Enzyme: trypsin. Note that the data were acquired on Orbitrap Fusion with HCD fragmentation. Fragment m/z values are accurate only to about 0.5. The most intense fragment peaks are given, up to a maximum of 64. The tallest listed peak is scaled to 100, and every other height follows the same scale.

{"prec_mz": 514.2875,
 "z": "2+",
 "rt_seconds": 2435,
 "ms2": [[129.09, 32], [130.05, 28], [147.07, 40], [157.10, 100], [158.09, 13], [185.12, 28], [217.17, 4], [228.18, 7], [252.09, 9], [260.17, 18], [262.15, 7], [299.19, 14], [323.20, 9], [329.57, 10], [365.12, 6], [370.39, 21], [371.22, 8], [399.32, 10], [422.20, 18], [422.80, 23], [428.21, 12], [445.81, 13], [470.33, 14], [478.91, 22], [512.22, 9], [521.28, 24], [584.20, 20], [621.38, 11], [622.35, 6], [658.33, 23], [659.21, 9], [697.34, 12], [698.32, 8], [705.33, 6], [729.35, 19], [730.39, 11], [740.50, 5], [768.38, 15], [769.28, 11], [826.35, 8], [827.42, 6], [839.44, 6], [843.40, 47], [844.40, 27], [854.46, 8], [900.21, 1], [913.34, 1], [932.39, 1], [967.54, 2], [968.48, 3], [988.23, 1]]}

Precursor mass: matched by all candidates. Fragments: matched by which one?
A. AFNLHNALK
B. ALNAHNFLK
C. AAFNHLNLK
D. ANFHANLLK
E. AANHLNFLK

Candidate B. The b and y ions that match come to 6 for A, 15 for B, 4 for C, 6 for D and 6 for E.

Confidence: 99%
What each peak is:
mz,ion
129.09,y1-H2O
147.07,y1
157.10,a2
185.12,b2
260.17,y2
299.19,b3
329.57,y5²⁺
365.12,y6²⁺
422.20,y7²⁺
478.91,y8²⁺
521.28,y4
621.38,b6
658.33,y5
659.21,y5+i
729.35,y6
730.39,y6+i
740.50,a7
768.38,b7
826.35,y7-NH3
827.42,y7-NH3+i
843.40,y7
844.40,y7+i